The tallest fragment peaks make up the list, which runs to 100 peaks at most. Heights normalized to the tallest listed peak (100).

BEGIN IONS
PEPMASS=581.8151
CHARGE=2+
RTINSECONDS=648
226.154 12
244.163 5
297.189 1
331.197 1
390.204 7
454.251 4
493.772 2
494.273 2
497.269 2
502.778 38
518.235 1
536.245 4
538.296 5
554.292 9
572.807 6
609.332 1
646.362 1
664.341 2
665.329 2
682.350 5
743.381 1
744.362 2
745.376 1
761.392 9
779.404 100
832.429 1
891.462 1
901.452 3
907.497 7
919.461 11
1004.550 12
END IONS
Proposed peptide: KPASPGRT[Phospho]LR (45%); or KPAS[Phospho]PGRTLR (10%)
Localization is not certain.
Precursor neutral mass: 1161.616 Da
Marked peaks for the first candidate: [(779.40, "y6"), (226.15, "b2"), (919.46, "y8-H2O"), (761.39, "y6-H2O"), (390.20, "y6^2"), (572.81, "prec-H2O^2"), (682.35, "y5"), (538.30, "b6"), (664.34, "y5-H2O"), (297.19, "b3")]

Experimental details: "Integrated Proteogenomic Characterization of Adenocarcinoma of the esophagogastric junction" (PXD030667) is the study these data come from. The sample was sourced from Homo sapiens. Proteogenomic study of adenocarcinoma of the esophagogastric junction (AEG), profiling the proteome and phosphoproteome of tumor tissues and paired normal adjacent tissues from 103 untreated patients. Tumor versus normal differences and proteomic subtypes of tumors were examined. Digestion protease: trypsin. The experiment used autoflex as its mass spectrometer.